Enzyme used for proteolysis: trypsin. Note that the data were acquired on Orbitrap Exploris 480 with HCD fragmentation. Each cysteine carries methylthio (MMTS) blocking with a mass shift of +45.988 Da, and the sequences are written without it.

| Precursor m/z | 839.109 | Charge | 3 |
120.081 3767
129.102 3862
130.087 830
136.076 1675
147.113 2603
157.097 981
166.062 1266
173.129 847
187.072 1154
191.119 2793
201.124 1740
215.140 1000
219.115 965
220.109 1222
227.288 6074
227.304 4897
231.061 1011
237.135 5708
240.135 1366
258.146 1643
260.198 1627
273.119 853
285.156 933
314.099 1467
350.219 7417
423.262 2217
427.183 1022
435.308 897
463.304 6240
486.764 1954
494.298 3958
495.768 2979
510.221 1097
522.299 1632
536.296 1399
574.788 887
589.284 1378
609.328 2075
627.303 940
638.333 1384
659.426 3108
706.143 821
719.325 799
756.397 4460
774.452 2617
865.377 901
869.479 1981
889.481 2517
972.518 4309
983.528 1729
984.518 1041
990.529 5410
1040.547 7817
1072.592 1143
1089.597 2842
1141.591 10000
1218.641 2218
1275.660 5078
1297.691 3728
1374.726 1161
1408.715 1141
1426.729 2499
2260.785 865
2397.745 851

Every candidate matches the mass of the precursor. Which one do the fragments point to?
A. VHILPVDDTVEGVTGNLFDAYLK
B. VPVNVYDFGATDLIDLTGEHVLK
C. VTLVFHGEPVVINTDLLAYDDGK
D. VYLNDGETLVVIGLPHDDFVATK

A. The b and y ions that match come to 25 for A, 2 for B, 2 for C and 1 for D.

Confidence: very high, 99%
Ion assignments:
* 147.113 = y1
* 260.198 = y2
* 423.262 = y3
* 494.298 = y4
* 609.328 = y5
* 756.397 = y6
* 869.479 = y7
* 983.528 = y8
* 1040.547 = y9
* 1141.591 = y10
* 1297.691 = y12
* 1426.729 = y13
* 237.135 = b2
* 350.219 = b3
* 463.304 = b4
* 659.426 = b6
* 774.452 = b7
* 889.481 = b8
* 990.529 = b9
* 495.768 = b9++
* 1089.597 = b10
* 1218.641 = b11
* 1275.660 = b12
* 638.333 = b12++
* 1374.726 = b13
* 129.102 = y1-H2O
* 130.087 = y1-NH3
* 1408.715 = y13-H2O
* 972.518 = b9-H2O
* 486.764 = b9-H2O++
* 536.296 = b10-H2O++
* 435.308 = a4
* 157.097 = int. GV
* 173.129 = int. TV-CO
* 187.072 = int. EG
* 201.124 = int. TV
* 231.061 = int. DD
* 240.135 = int. GVT-H2O
* 258.146 = int. GVT
* 273.119 = int. TGN
* 285.156 = int. GNL
* 427.183 = int. PVDD
* 627.303 = int. PVDDTV
* 120.081 = immonium F
* 136.076 = immonium Y